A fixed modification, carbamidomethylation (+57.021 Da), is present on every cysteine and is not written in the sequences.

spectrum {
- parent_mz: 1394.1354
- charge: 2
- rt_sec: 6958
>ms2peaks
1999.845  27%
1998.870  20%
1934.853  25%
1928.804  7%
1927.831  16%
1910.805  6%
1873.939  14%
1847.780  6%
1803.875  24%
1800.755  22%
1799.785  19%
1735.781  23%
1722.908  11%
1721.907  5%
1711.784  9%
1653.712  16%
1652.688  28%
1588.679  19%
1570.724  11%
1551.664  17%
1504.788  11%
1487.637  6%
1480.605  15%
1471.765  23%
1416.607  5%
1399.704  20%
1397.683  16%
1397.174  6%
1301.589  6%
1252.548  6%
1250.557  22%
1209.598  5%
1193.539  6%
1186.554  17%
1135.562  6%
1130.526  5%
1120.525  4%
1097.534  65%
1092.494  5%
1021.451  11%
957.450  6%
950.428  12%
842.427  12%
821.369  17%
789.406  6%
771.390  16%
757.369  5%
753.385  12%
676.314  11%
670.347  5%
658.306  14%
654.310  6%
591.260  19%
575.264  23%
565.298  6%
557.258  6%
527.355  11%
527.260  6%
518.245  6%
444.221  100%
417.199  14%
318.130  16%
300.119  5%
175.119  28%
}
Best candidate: no peptide assigned
Observed mass: 2786.256 Da

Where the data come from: Enzyme used for proteolysis: trypsin. The measurements were made on Q Exactive.